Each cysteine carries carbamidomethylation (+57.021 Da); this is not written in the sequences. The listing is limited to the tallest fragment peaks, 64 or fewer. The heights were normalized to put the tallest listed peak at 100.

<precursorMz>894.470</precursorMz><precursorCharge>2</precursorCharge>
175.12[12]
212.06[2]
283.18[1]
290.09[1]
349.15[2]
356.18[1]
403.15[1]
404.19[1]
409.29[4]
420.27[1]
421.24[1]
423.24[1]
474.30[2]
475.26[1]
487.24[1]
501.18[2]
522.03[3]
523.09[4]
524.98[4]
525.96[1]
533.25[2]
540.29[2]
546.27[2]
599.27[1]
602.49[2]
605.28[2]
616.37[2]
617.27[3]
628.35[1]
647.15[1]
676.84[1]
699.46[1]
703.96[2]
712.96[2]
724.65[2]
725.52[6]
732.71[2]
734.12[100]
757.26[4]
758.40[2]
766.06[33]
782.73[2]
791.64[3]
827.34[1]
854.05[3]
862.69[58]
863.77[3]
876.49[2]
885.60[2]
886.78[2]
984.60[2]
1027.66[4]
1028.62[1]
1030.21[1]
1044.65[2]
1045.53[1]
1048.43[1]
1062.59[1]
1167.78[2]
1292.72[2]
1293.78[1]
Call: AADPNAGM[Oxidation]PLAVVRPHR 90%
Intensity explained: 17%
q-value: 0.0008
Protein match: Glycolate oxidase FAD-linked subunit (MSMEI_4909, I7FRG0)
Species: Mycolicibacterium smegmatis
Precursor neutral mass: 1786.925 Da
Interpreted peaks:
- y1 +R, 175.12
- y3 +PH, 409.29
- y14++, 766.06
- y9-NH3, 1027.66
- y9-NH3 isotope, 1028.62

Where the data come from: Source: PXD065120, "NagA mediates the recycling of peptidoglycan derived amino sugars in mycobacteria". Species sampled: Mycolicibacterium smegmatis. Recorded for this sample: material: whole cells; medium: Middlebrook 7H9; time: mid-exponential phase (OD600 0.8); genotype: nagA deletion mutant. Proteolytic enzyme: trypsin. The mass spectrometer used for acquisition was Orbitrap Fusion. Fragment tolerance: 0.5 m/z.